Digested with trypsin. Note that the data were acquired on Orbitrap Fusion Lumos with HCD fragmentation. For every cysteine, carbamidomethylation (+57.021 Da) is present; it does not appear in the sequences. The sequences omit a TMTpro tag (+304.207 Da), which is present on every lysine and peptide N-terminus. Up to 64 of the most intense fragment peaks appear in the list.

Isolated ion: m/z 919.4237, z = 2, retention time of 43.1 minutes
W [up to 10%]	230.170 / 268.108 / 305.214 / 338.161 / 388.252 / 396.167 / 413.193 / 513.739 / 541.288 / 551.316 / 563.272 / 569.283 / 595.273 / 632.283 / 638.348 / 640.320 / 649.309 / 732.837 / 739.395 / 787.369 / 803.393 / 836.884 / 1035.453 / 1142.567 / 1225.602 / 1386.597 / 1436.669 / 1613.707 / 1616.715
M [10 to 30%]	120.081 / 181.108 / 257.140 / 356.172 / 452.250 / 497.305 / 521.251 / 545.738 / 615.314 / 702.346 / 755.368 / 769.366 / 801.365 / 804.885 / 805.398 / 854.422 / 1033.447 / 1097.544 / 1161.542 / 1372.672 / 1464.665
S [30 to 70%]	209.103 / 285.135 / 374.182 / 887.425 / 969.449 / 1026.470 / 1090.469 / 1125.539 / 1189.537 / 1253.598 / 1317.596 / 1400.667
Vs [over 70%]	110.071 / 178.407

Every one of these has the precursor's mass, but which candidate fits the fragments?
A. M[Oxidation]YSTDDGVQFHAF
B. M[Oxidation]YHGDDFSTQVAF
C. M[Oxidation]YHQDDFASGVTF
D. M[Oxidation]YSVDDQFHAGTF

The answer is A, M[Oxidation]YSTDDGVQFHAF.

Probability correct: 99%
Ions assigned:
110.07	imm H
120.08	imm F
181.11	internal HA-CO
209.10	internal HA
257.14	internal FH-CO
285.14	internal FH
305.21	whole tag
356.17	y(3)-H2O
374.18	y(3)
413.19	internal QFH
452.25	b(1)
521.25	y(4)
551.32	b(2)-CH4SO
615.31	b(2)
632.28	y(5)-NH3
638.35	b(3)-CH4SO
649.31	y(5)
702.35	b(3)
739.40	b(4)-CH4SO
801.37	b(11) 2+
803.39	b(4)
805.40	y(7)
836.88	b(12) 2+
854.42	b(5)-CH4SO
887.43	precursor-CH4SO 2+
969.45	b(6)-CH4SO
1026.47	b(7)-CH4SO
1033.45	b(6)
1035.45	y(9)
1090.47	b(7)
1125.54	b(8)-CH4SO
1161.54	a(8)
1189.54	b(8)
1253.60	b(9)-CH4SO
1317.60	b(9)
1386.60	y(12)
1400.67	b(10)-CH4SO
1436.67	a(10)
1464.67	b(10)